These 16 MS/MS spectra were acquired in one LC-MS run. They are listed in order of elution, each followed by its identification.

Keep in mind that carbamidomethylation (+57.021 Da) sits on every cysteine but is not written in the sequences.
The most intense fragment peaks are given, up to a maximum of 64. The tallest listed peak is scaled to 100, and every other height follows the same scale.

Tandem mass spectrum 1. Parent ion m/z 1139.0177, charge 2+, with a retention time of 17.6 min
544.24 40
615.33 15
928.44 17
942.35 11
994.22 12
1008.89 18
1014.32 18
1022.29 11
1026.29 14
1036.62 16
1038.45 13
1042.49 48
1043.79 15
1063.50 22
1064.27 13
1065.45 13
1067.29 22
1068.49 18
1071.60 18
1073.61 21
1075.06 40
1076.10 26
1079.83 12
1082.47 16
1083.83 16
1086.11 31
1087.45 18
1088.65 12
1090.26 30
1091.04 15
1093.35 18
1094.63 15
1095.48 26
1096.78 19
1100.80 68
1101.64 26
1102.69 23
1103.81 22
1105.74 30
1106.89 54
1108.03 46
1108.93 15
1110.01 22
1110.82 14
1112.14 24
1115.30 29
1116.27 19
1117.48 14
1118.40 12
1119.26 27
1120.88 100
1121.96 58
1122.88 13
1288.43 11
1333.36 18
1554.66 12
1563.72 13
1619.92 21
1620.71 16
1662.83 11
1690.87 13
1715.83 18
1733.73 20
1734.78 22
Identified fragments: 544.24 is y5 | 615.33 is y6 | 928.44 is y11 | 1333.36 is y15 | 1619.92 is y19 | 1690.87 is y20 | 1662.83 is b21 | 1733.73 is b22 | 1087.45 is b13-NH3 | 1715.83 is b22-H2O | 1734.78 is b22 M+1
Call: AATSNAAAGTGACSSAGGGAAAPSANR, good
Molecular formula: C87H145N33O37S
Monoisotopic mass: 2276.0200 Da
Precursor mass error: +0.4 ppm
Protein: Uncharacterized protein (CHLRE_16g678400v5, A0A2K3CV86)
Measured neutral mass: 2276.021 Da

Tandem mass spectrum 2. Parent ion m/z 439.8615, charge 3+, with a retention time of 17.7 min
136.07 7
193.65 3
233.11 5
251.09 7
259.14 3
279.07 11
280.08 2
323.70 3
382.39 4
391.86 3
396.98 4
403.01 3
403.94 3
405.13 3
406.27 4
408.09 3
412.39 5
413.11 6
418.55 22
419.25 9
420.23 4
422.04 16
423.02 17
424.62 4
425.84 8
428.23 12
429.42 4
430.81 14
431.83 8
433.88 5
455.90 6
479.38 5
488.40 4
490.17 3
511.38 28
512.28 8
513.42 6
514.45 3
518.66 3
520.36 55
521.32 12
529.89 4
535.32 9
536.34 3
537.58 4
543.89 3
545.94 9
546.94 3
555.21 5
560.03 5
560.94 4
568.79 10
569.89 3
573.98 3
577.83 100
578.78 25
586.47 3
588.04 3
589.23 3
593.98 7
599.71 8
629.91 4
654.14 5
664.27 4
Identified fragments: 406.27 is y3 | 535.32 is y4 | 664.27 is y5 | 520.36 is y8++ | 577.83 is y9++ | 279.07 is b2 | 408.09 is b3 | 555.21 is b4 | 511.38 is y8-H2O++ | 568.79 is y9-H2O++ | 536.34 is y4 M+1
Call: YDEM[Oxidation]VEEMKK, firm
Molecular formula: C55H88N12O21S2
Monoisotopic mass: 1316.5628 Da
Precursor mass error: -0.1 ppm
Protein: 14-3-3-like protein (P52908)
Measured neutral mass: 1316.563 Da

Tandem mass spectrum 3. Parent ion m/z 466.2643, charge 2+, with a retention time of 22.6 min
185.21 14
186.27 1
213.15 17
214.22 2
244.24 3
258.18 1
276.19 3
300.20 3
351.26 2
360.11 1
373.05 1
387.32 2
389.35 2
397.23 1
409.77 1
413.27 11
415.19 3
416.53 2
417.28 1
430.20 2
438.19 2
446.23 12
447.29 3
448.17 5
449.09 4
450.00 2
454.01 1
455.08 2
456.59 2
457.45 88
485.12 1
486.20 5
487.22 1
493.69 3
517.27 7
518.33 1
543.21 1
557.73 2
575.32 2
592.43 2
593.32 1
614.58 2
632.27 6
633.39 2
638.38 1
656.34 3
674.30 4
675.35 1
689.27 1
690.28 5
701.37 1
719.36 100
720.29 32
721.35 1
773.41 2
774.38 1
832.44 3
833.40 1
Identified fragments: 276.19 is y2 | 446.23 is y4 | 517.27 is y5 | 632.27 is y6 | 719.36 is y7 | 832.44 is y8 | 213.15 is b2 | 300.20 is b3 | 415.19 is b4 | 486.20 is b5 | 656.34 is b7 | 185.21 is a2 | 457.45 is precursor-H2O++ | 447.29 is y4 M+1 | 487.22 is b5 M+1 | 518.33 is y5 M+1 | 633.39 is y6 M+1 | 720.29 is y7 M+1 | 833.40 is y8 M+1
Call: VLSDAGITR, firm
Molecular formula: C39H70N12O14
Monoisotopic mass: 930.5134 Da
Precursor mass error: +0.6 ppm
Measured neutral mass: 930.514 Da

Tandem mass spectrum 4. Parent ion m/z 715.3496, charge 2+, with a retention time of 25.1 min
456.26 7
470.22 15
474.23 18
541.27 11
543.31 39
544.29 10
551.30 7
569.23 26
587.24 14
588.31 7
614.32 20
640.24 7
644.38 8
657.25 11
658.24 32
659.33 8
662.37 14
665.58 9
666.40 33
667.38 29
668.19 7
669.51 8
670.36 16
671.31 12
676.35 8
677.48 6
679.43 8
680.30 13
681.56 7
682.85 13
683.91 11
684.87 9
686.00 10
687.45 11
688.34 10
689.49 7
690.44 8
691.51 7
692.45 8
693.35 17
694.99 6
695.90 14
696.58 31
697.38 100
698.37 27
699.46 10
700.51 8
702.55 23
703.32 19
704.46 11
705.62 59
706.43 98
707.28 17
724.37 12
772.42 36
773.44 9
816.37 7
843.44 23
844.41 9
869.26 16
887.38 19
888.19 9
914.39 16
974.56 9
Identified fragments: 543.31 is y5 | 614.32 is y6 | 772.42 is y8 | 843.44 is y9 | 914.39 is y10 | 587.24 is b6 | 658.24 is b7 | 816.37 is b9 | 887.38 is b10 | 569.23 is b6-H2O | 640.24 is b7-H2O | 706.43 is precursor-H2O++ | 544.29 is y5 M+1 | 588.31 is b6 M+1 | 659.33 is b7 M+1 | 773.44 is y8 M+1 | 844.41 is y9 M+1 | 888.19 is b10 M+1
Call: EDEAAAAGTAPGITR, good
Molecular formula: C58H96N18O24
Monoisotopic mass: 1428.6845 Da
Precursor mass error: +0.1 ppm
Protein: Uncharacterized protein (CHLRE_09g395621v5, A8J0D6)
Measured neutral mass: 1428.685 Da

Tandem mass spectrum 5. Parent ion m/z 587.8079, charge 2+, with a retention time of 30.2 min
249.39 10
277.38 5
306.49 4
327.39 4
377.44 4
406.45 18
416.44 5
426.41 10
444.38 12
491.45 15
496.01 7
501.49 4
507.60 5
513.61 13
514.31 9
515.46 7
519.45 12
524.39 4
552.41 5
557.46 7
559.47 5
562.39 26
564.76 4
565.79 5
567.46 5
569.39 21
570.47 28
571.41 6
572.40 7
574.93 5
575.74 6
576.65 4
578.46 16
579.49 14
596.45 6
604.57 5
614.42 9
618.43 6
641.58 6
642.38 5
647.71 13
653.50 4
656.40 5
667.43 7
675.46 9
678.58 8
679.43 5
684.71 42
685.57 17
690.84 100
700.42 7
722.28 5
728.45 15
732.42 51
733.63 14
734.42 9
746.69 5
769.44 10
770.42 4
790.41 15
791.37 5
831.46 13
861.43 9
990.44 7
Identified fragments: 406.45 is y4 | 519.45 is y5 | 618.43 is y6 | 790.41 is y8 | 861.43 is y9 | 990.44 is y10 | 557.46 is b6 | 656.40 is b7 | 769.44 is b8 | 770.42 is b8 M+1 | 791.37 is y8 M+1
Call: LAEAGDVLGSSR, good
Molecular formula: C48H83N15O19
Monoisotopic mass: 1173.5990 Da
Precursor mass error: +1.9 ppm
Protein: Spermatogenesis-associated protein 20-like TRX domain-containing protein (CHLRE_07g331250v5, A0A2K3DJW1)
Measured neutral mass: 1173.601 Da

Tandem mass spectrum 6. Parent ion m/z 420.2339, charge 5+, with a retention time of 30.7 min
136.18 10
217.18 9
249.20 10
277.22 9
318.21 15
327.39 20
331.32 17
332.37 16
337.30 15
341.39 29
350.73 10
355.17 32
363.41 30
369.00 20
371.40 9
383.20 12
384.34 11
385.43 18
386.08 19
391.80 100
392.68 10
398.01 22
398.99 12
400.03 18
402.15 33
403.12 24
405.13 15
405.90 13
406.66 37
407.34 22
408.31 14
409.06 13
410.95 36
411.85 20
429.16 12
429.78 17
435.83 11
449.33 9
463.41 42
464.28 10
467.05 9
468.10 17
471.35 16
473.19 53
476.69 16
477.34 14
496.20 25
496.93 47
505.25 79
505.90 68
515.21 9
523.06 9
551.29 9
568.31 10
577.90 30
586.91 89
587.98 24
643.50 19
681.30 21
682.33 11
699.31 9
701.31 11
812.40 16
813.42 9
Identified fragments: 476.69 is y9++ | 505.25 is y10++ | 586.91 is y11++ | 391.80 is y11+++ | 473.19 is y13+++ | 568.31 is b5 | 812.40 is b7 | 406.66 is b7++ | 463.41 is b8++ | 551.29 is b5-NH3 | 341.39 is b6++ or y6++ | 643.50 is y12++ or b12-H2O++ | 681.30 is y6 or b6 | 136.18 is Imm-Y | 813.42 is b7 M+1
Call: LNRPSLMIYGGTIKPGHSR, firm
Molecular formula: C92H153N29O25S
Monoisotopic mass: 2096.1313 Da
Precursor mass error: +0.9 ppm
Protein: dihydroxy-acid dehydratase (CHLRE_03g206600v5, A8IX80)
Measured neutral mass: 2096.133 Da

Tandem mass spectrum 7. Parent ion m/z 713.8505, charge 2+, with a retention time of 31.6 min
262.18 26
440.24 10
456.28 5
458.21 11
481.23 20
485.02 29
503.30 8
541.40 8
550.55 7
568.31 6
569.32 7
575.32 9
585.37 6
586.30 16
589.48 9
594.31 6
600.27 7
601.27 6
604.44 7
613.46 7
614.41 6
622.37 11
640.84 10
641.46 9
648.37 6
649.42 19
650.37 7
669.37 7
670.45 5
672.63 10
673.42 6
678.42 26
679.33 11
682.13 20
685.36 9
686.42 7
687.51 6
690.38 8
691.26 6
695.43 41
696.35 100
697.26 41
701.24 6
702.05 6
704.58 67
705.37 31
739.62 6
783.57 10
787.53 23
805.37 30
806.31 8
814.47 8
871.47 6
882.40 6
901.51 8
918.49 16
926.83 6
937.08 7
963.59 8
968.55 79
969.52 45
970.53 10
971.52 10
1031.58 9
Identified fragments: 589.48 is y5 | 805.37 is y7 | 918.49 is y8 | 1031.58 is y9 | 622.37 is b5 | 901.51 is y8-NH3 | 604.44 is b5-H2O | 481.23 is a4 | 594.31 is a5 | 806.31 is y7 M+1
Call: M[Oxidation]TM[Oxidation]LLTDTNNIK, good
Molecular formula: C58H103N15O22S2
Monoisotopic mass: 1425.6844 Da
Precursor mass error: +1.5 ppm
Protein: Lysine--tRNA ligase (CHLRE_03g160500v5, A8J7C8)
Measured neutral mass: 1425.686 Da

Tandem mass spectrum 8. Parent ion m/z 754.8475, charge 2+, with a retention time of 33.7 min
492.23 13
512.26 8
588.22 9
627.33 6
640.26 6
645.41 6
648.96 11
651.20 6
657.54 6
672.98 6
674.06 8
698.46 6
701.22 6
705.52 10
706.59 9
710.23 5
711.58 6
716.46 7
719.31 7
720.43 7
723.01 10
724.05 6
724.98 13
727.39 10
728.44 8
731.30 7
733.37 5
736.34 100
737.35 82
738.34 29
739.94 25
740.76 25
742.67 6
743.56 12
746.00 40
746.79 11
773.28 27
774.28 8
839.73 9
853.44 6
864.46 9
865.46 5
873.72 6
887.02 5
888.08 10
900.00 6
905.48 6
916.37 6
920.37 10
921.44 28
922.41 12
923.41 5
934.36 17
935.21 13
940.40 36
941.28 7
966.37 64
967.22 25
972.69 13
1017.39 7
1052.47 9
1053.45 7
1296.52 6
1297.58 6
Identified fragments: 492.23 is y4 | 736.34 is y6 | 864.46 is y7 | 921.44 is y8 | 1052.47 is y9 | 1296.52 is y11 | 648.96 is y11++ | 698.46 is y12++ | 588.22 is b5 | 645.41 is b6 | 773.28 is b7 | 1017.39 is b9 | 719.31 is y6-NH3 | 627.33 is b6-H2O | 853.44 is b8-NH3 | 746.00 is precursor-H2O++ | 774.28 is b7 M+1 | 865.46 is y7 M+1 | 922.41 is y8 M+1 | 1053.45 is y9 M+1 | 1297.58 is y11 M+1
Call: LVDEMGQPM[Oxidation]GPYR, firm
Molecular formula: C64H101N17O21S2
Monoisotopic mass: 1507.6799 Da
Precursor mass error: +0.3 ppm
Protein: PPM-type phosphatase domain-containing protein (CHLRE_01g030200v5, A8HQG8)
Measured neutral mass: 1507.680 Da

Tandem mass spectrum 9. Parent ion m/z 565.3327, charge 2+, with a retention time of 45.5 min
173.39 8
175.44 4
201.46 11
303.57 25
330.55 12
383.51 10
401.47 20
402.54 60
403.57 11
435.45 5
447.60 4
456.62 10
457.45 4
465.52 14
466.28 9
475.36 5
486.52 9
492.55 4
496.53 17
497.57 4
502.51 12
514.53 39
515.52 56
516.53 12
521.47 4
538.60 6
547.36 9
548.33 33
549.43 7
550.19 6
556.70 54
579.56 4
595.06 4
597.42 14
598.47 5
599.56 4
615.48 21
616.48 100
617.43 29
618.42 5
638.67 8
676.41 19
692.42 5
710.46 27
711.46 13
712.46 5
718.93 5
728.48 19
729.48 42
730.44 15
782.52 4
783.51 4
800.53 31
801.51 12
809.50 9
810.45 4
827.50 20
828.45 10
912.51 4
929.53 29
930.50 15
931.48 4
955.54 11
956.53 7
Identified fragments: 175.44 is y1 | 402.54 is y3 | 515.52 is y4 | 616.48 is y5 | 729.48 is y6 | 800.53 is y7 | 929.53 is y8 | 465.52 is y8++ | 201.46 is b2 | 401.47 is b4 | 514.53 is b5 | 615.48 is b6 | 728.48 is b7 | 827.50 is b8 | 955.54 is b9 | 782.52 is y7-H2O | 783.51 is y7-NH3 | 496.53 is b5-H2O | 597.42 is b6-H2O | 710.46 is b7-H2O | 809.50 is b8-H2O | 173.39 is a2 | 556.70 is precursor-H2O++ | 403.57 is y3 M+1 | 516.53 is y4 M+1 | 617.43 is y5 M+1 | 711.46 is b7-H2O M+1 | 730.44 is y6 M+1 | 801.51 is y7 M+1 | 810.45 is b8-H2O M+1 | 828.45 is b8 M+1 | 930.50 is y8 M+1 | 956.53 is b9 M+1
Call: SLEALTLVQR, firm
Molecular formula: C49H88N14O16
Monoisotopic mass: 1128.6503 Da
Precursor mass error: +0.5 ppm
Protein: RNA-polymerase II-associated protein 3-like C-terminal domain-containing protein (CHLRE_12g556100v5, A0A2K3D5T6)
Measured neutral mass: 1128.651 Da

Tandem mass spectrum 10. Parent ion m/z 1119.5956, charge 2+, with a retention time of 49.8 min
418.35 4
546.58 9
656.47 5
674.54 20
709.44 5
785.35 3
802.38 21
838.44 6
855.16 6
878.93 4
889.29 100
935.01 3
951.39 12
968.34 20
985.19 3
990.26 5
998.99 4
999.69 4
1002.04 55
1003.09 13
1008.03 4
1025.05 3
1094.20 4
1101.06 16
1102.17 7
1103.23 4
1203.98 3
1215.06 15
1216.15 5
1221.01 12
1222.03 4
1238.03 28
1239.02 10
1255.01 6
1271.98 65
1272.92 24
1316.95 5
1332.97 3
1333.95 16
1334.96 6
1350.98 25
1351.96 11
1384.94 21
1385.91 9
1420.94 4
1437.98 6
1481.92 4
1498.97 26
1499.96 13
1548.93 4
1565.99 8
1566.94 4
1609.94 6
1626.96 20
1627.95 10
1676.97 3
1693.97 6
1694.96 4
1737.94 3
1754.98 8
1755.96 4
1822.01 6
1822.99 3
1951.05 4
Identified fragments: 1101.06 is y9 | 1215.06 is y10 | 1271.98 is y11 | 1384.94 is y12 | 1498.97 is y13 | 1626.96 is y14 | 1754.98 is y15 | 998.99 is y17++ | 1238.03 is b11 | 1350.98 is b12 | 1437.98 is b13 | 1565.99 is b14 | 1693.97 is b15 | 1822.01 is b16 | 1951.05 is b17 | 656.47 is y5-NH3 | 1255.01 is y11-NH3 | 1481.92 is y13-NH3 | 1609.94 is y14-NH3 | 1221.01 is b11-NH3 | 1332.97 is b12-H2O | 1333.95 is b12-NH3 | 1420.94 is b13-NH3 | 1548.93 is b14-NH3 | 1676.97 is b15-NH3 | 1102.17 is y9 M+1 | 1216.15 is y10 M+1 | 1222.03 is b11-NH3 M+1 | 1239.02 is b11 M+1 | 1272.92 is y11 M+1 | 1334.96 is b12-NH3 M+1 | 1351.96 is b12 M+1 | 1385.91 is y12 M+1 | 1499.96 is y13 M+1 | 1566.94 is b14 M+1 | 1627.95 is y14 M+1 | 1694.96 is b15 M+1 | 1755.96 is y15 M+1 | 1822.99 is b16 M+1
Call: LEQLQQNLGNVLSQQQEIR, firm
Molecular formula: C94H160N30O33
Monoisotopic mass: 2237.1764 Da
Precursor mass error: +0.1 ppm
Protein: HNH nuclease domain-containing protein (CHLRE_09g403900v5, A8J1M7)
Measured neutral mass: 2237.177 Da

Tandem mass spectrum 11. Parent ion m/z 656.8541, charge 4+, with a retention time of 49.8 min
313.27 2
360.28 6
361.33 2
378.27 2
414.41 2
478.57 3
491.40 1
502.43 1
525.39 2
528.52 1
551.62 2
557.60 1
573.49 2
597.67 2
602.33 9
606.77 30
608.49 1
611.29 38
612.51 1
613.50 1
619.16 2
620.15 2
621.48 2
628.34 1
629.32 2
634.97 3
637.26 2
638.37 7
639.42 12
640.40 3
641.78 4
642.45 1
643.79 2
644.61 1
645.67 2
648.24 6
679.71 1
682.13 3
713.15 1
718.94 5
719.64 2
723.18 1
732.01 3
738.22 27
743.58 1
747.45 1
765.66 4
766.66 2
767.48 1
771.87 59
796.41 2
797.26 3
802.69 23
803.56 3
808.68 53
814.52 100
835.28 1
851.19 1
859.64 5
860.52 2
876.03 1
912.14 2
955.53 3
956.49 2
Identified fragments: 955.53 is y9 | 859.64 is y16++ | 738.22 is y20+++ | 771.87 is y21+++ | 814.52 is y22+++ | 313.27 is b3 | 414.41 is b4 | 639.42 is b6-H2O | 956.49 is y9 M+1
Call: AIQTGWLHPSINLHTPEAGVDLVR, firm
Molecular formula: C118H186N34O34
Monoisotopic mass: 2623.3871 Da
Precursor mass error: +0.1 ppm
Protein: 3-oxoacyl-[acyl-carrier-protein] synthase (CHLRE_07g335300v5, A8JCK1)
Measured neutral mass: 2623.387 Da

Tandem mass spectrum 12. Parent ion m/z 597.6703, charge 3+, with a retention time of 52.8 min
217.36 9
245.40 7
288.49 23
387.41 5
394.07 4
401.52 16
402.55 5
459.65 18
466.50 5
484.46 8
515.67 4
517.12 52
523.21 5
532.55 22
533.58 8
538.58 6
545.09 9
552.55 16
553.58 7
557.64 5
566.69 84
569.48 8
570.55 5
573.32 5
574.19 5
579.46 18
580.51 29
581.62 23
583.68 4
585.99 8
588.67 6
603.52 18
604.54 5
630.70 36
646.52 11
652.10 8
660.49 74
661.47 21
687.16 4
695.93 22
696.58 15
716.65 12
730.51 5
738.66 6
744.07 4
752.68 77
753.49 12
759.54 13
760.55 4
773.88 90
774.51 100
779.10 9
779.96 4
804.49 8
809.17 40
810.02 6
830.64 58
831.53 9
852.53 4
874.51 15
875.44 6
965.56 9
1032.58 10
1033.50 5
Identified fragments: 288.49 is y2 | 401.52 is y3 | 532.55 is y4 | 603.52 is y5 | 660.49 is y6 | 759.54 is y7 | 874.51 is y8 | 523.21 is y10++ | 646.52 is b6 | 804.49 is b8 | 459.65 is b9++ | 1032.58 is b10 | 517.12 is b10++ | 566.69 is b11++ | 630.70 is b13++ | 695.93 is b14++ | 752.68 is b15++ | 809.17 is b16++ | 730.51 is b7-NH3 | 402.55 is y3 M+1 | 533.58 is y4 M+1 | 604.54 is y5 M+1 | 661.47 is y6 M+1 | 760.55 is y7 M+1 | 875.44 is y8 M+1 | 1033.50 is b10 M+1
Call: NHAPIITGLDVGAMLIR, firm
Molecular formula: C79H135N23O22S
Monoisotopic mass: 1789.9873 Da
Precursor mass error: +1.0 ppm
Protein: ATP synthase epsilon chain, chloroplastic (atpE, A0A218N906)
Measured neutral mass: 1789.989 Da

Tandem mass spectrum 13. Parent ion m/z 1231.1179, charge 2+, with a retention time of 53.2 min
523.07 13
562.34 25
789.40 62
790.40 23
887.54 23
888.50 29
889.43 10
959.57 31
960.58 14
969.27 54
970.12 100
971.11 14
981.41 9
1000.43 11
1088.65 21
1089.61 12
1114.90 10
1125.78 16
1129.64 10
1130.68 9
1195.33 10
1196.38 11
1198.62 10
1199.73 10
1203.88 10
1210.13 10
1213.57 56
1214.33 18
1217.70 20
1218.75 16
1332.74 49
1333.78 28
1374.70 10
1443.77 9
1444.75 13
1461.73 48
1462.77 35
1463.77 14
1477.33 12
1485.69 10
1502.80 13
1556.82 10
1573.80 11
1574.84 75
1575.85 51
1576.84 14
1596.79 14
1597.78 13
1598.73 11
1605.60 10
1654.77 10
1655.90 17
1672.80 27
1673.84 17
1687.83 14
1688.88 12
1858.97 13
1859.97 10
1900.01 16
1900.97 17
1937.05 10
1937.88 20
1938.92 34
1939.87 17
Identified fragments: 562.34 is y5 | 789.40 is y7 | 888.50 is y8 | 959.57 is y9 | 1088.65 is y10 | 1217.70 is y11 | 1332.74 is y12 | 1461.73 is y13 | 1574.84 is y14 | 1687.83 is y15 | 1858.97 is y17 | 887.54 is b9 | 1000.43 is b10 | 1129.64 is b11 | 1502.80 is b14 | 1573.80 is b15 | 1672.80 is b16 | 1900.01 is b18 | 1485.69 is b14-NH3 | 1654.77 is b16-H2O | 1556.82 is y14-H2O or b15-NH3 | 790.40 is y7 M+1 | 889.43 is y8 M+1 | 960.58 is y9 M+1 | 1089.61 is y10 M+1 | 1130.68 is b11 M+1 | 1218.75 is y11 M+1 | 1333.78 is y12 M+1 | 1462.77 is y13 M+1 | 1575.85 is y14 M+1 | 1673.84 is b16 M+1 | 1688.88 is y15 M+1 | 1859.97 is y17 M+1 | 1900.97 is b18 M+1
Call: VLSSSEGNILEDEEAVNILQSSK, firm
Molecular formula: C103H173N27O42
Monoisotopic mass: 2460.2231 Da
Precursor mass error: -0.8 ppm
Protein: Dynein axonemal heavy chain 7 (CHLRE_02g141606v5, A0A2K3E486)
Measured neutral mass: 2460.221 Da

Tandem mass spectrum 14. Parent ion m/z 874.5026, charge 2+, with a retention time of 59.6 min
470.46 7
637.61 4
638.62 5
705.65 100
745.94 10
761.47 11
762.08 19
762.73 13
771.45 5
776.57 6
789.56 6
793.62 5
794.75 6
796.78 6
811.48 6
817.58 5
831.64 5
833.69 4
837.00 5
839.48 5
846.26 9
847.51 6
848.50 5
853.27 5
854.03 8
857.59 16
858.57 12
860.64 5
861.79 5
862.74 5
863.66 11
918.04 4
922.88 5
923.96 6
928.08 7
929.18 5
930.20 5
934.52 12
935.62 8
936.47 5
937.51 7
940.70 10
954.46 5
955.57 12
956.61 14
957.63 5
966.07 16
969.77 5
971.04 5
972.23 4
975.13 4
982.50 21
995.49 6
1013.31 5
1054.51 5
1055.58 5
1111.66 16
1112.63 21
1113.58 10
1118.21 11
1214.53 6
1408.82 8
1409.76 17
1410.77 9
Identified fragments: 955.57 is y8 | 1054.51 is y9 | 1111.66 is y10 | 1408.82 is y13 | 761.47 is y14++ | 637.61 is b6 | 793.62 is b8 | 937.51 is y8-H2O
Call: LLLPSIGVAQDFISFK, good
Molecular formula: C84H134N18O22
Monoisotopic mass: 1746.9920 Da
Precursor mass error: -0.8 ppm
Protein: Clathrin heavy chain (CHLRE_02g101400v5, A0A2K3E2B8)
Measured neutral mass: 1746.991 Da

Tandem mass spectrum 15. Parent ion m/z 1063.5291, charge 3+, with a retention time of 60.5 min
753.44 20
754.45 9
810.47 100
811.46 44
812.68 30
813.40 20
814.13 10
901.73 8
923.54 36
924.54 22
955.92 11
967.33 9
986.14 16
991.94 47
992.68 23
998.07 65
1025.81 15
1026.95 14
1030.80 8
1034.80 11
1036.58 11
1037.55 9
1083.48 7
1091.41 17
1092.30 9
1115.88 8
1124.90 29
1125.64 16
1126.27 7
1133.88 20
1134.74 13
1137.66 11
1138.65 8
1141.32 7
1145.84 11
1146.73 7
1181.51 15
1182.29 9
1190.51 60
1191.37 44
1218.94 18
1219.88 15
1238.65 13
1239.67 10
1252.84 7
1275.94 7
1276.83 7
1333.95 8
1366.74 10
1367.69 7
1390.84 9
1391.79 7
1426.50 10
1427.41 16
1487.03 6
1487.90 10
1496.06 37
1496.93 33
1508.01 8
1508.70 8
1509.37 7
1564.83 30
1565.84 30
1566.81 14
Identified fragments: 753.44 is y5 | 810.47 is y6 | 923.54 is y7 | 1036.58 is y8 | 1137.66 is y9 | 1238.65 is y10 | 1145.84 is y20++ | 1252.84 is y22++ | 1390.84 is y24++ | 1496.06 is y26++ | 1564.83 is b14 | 1133.88 is b21++ | 1190.51 is b22++ | 1218.94 is b23++ | 1275.94 is b24++ | 1426.50 is b26++ | 1508.01 is b27++ | 1487.03 is y26-H2O++ | 901.73 is b17-H2O++ | 1124.90 is b21-H2O++ | 1030.80 is y18++ or y27+++ | 754.45 is y5 M+1 | 811.46 is y6 M+1 | 924.54 is y7 M+1 | 1037.55 is y8 M+1 | 1138.65 is y9 M+1 | 1239.67 is y10 M+1 | 1565.84 is b14 M+1
Call: VVPLFETLDDLHNAPGTMTTLLGNDWYR, firm
Molecular formula: C144H218N36O44S
Monoisotopic mass: 3187.5648 Da
Precursor mass error: +0.2 ppm
Measured neutral mass: 3187.565 Da

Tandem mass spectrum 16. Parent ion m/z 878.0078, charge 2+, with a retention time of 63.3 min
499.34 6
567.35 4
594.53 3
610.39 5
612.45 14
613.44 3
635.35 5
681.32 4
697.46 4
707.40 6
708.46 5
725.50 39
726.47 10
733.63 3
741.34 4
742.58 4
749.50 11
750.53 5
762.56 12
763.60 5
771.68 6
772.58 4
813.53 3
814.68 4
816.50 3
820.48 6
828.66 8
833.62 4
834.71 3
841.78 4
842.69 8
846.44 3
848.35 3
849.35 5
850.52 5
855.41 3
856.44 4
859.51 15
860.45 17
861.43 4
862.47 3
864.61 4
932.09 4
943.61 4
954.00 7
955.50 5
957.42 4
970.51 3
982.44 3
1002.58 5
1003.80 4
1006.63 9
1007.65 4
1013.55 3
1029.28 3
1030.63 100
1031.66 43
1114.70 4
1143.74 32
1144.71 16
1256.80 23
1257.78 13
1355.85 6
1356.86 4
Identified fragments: 749.50 is y7 | 820.48 is y8 | 1030.63 is y10 | 1143.74 is y11 | 1256.80 is y12 | 1355.85 is y13 | 499.34 is b5 | 612.45 is b6 | 725.50 is b7 | 1006.63 is b10 | 707.40 is b7-H2O | 697.46 is a7 | 613.44 is b6 M+1 | 726.47 is b7 M+1 | 750.53 is y7 M+1 | 1007.65 is b10 M+1 | 1031.66 is y10 M+1 | 1144.71 is y11 M+1 | 1257.78 is y12 M+1 | 1356.86 is y13 M+1
Call: DGVQVLLPLAGLFDVAK, good
Molecular formula: C82H135N19O23
Monoisotopic mass: 1753.9978 Da
Precursor mass error: +1.8 ppm
Protein: valine--tRNA ligase (CHLRE_07g350500v5, A0A2K3DL88)
Measured neutral mass: 1754.001 Da

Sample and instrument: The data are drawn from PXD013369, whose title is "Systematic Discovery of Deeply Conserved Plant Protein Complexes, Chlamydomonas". The biological source of the sample is Chlamydomonas reinhardtii. Sample conditions: run type: fraction series; material: whole cells; fraction: 50. The digest was prepared with trypsin. Peptide fragmentation: CID. The fragment scans are low resolution (about ±0.5 m/z).